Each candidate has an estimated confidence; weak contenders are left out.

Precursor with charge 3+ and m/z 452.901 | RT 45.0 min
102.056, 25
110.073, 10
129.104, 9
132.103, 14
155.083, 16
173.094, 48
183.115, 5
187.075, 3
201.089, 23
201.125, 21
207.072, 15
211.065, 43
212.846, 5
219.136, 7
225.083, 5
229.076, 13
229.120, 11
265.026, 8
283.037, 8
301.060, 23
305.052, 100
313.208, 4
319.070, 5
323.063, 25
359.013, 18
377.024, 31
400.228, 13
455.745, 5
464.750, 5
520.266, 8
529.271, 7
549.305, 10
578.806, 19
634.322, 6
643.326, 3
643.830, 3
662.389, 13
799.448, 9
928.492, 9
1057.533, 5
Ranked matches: {"AEVEEHLRSSSL": "99%"}
Modified residues: none; Intensity explained: 43%; Bond coverage: 9 of 11; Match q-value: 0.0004; Source protein: Ketimine reductase mu-crystallin (CRYM, Q14894); Location: 11-22; Protein's organism: Homo sapiens; Residues the ladder does not order: R8-S10
Peak assignments: 173.094 [a2]; 102.056 [imm(E)]; 201.089 [b2]; 201.125 [y2-H2O]; 578.806 [y10²⁺]; 132.103 [y1]; 400.228 [y7²⁺]; 662.389 [y6]; 110.073 [imm(H)]; 549.305 [y5]; 799.448 [y7]; 928.492 [y8]; 520.266 [y9-H2O²⁺]; 529.271 [y9²⁺]; 219.136 [y2]; 634.322 [y11-H2O²⁺]; 1057.533 [y9]; 464.750 [y8²⁺]; 455.745 [y8-H2O²⁺]; 643.830 [y11²⁺ iso1]; 643.326 [y11²⁺]

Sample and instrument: Source organism: Homo sapiens. Sample conditions: strain: HAP1; material: cultured cells; extract: HLA class I immunopeptides (W6/32 immunoprecipitation). Enzyme field: none; sample not digested. Recorded with HCD fragmentation (instrument: Q Exactive HF).